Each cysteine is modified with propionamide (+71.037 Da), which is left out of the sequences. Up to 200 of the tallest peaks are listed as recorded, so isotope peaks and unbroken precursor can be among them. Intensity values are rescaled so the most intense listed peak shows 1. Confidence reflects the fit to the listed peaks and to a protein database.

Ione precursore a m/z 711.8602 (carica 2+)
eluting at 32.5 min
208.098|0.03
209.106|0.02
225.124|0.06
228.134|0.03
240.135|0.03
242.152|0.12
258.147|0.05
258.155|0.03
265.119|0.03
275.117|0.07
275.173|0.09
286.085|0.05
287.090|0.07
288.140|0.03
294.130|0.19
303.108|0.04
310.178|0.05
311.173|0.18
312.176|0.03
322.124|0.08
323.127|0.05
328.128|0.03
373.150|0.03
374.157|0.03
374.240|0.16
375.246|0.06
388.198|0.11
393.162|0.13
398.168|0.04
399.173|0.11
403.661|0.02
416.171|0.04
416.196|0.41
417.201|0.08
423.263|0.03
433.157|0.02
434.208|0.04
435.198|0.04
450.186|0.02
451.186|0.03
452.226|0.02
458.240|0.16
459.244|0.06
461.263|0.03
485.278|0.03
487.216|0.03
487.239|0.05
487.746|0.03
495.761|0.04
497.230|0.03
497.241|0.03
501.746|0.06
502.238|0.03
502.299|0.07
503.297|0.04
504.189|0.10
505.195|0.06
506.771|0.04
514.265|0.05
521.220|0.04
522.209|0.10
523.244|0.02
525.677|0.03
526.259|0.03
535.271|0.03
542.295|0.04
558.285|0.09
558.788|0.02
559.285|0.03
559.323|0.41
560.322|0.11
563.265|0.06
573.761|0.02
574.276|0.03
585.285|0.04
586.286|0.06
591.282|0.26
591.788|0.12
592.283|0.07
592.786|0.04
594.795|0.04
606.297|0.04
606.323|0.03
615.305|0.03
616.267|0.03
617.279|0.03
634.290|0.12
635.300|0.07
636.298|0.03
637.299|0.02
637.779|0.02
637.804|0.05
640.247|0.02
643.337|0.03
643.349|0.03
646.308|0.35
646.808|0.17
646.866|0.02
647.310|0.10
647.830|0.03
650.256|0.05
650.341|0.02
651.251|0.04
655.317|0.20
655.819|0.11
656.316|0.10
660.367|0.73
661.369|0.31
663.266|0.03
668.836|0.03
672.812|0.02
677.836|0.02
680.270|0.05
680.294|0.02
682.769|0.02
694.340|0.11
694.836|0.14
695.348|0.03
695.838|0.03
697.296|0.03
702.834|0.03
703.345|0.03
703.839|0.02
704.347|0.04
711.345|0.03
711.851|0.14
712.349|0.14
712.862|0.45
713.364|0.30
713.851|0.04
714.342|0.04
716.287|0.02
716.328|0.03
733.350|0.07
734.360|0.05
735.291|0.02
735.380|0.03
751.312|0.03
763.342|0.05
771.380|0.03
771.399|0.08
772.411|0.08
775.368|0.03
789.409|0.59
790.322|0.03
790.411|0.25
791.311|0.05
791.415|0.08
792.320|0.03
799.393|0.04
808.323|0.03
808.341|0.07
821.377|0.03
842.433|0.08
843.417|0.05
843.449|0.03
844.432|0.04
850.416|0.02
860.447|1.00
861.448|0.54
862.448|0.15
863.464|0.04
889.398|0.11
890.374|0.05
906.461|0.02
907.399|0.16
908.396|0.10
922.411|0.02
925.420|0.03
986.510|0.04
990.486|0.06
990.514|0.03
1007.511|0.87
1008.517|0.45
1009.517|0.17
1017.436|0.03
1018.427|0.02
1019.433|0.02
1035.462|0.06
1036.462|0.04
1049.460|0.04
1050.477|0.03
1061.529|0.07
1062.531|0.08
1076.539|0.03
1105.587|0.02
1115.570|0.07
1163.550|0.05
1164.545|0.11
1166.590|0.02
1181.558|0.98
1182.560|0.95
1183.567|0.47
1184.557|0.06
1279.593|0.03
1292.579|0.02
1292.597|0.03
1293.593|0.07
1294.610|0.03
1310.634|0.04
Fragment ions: y2 at 275.173 | y3 at 374.240 | y4 at 502.299 | y5 at 559.323 | y6 at 660.367 | y7 at 789.409 | y8 at 860.447 | y9 at 1007.511 | y10 at 1181.558 | y10^2 at 591.282 | y11^2 at 655.317 | b2 at 242.152 | b3 at 416.196 | b4 at 563.265 | b5 at 634.290 | b6 at 763.342 | b9 at 1049.460 | y2-17 at 258.147 | y4-17 at 485.278 | y5-17 at 542.295 | y6-17 at 643.337 | y7-18 at 771.399 | y8-18 at 842.433 | y8-17 at 843.417 | y9-17 at 990.486 | y10-18 at 1163.550 | y10-17 at 1164.545 | y11-17 at 1292.597 | y11-18^2 at 646.308 | b2-17 at 225.124 | b3-17 at 399.173 | b5-17 at 617.279 | a3 at 388.198 | a4 at 535.271 | prec-17^2 at 703.345 | prec^2 at 711.851 | int(QV) at 228.134 | int(CF) at 322.124 | int(QCFA) at 521.220 | y3 13C at 375.246 | b3 13C at 417.201 | y5 13C at 560.322 | y10^2 13C at 591.788 | y11-18^2 13C at 646.808 | y11-18^2 13C2 at 647.310 | y11^2 13C at 655.819 | y11^2 13C2 at 656.316 | y6 13C at 661.369 | prec^2 13C at 712.349 | y7 13C at 790.411 | y7 13C2 at 791.415 | y8 13C at 861.448 | y8 13C2 at 862.448 | y9 13C at 1008.517 | y9 13C2 at 1009.517 | y10 13C at 1182.560 | y10 13C2 at 1183.567
Possible identities:
1) IQCFAETGQVQK (prob. 99%)
Formula: C61H99N17O20S | Monoisotopic mass: 1421.6973 Da | Bond coverage: 10 of 11 | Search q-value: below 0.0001 | Species: Homo sapiens | Neutral mass: 1421.706 Da | Peptide ends: one end was not made by the enzyme

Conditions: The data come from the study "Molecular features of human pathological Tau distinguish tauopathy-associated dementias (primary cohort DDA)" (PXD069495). Derived from Homo sapiens. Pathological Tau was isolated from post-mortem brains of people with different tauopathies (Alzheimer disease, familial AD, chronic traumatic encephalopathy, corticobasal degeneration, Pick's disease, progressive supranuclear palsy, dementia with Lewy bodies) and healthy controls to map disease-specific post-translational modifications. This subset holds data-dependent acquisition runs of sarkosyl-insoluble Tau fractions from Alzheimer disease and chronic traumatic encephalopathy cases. Recorded for this sample: material: cerebral cortex; clinical group: Alzheimer disease; extract: sarkosyl-insoluble fraction. Protease: trypsin. For these measurements the instrument was timsTOF Pro.